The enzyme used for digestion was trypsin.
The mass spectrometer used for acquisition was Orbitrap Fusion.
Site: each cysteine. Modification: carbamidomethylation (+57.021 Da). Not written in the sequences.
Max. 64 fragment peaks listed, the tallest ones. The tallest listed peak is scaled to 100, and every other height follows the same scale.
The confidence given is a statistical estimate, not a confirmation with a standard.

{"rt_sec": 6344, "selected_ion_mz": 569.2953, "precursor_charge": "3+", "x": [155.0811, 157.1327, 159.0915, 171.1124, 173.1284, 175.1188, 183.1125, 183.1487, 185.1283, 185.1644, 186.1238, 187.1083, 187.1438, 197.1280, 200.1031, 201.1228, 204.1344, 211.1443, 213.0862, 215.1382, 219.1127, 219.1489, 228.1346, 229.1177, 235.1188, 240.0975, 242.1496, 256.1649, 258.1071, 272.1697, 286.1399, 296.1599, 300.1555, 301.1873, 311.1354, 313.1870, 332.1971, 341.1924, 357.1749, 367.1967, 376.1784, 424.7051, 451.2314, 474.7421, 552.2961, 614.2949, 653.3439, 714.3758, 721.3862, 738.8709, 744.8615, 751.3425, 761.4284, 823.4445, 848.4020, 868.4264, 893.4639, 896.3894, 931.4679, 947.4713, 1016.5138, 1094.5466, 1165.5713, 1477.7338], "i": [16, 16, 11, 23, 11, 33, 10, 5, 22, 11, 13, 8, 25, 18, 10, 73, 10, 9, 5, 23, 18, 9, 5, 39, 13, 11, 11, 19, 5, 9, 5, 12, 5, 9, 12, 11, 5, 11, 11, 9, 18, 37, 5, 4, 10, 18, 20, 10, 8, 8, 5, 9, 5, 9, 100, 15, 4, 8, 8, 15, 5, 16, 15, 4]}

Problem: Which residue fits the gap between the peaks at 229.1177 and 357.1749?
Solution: Spacing 128.0572 -> glutamine (Q), residue mass 128.0586.

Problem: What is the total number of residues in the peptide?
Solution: It has 14 residues.

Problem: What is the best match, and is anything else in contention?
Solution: VEQALAFVPHYFER
ID confidence: 0.99
Close rivals: nothing close

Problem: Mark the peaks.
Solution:
int. AL-CO 157.13
y1 175.12
int. AL 185.13
int. VP 197.13
int. QA 200.10
a2 201.12
int. AF 219.11
b2 229.12
int. PH 235.12
int. EQ-H2O 240.10
int. ALA 256.16
int. EQ 258.11
int. YF 311.14
int. QAL 313.19
int. LAF 332.20
b3 357.17
y5++ 376.18
y6++ 424.71
y3 451.23
y4 614.29
y5 751.34
y6 848.40
y7 947.47
y8 1094.55
y9 1165.57
y12 1477.73

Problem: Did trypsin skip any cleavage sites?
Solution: None were missed.

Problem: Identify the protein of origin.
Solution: histidine kinase (SPO3297, Q5LNB5, Ruegeria pomeroyi), residues 83 to 96.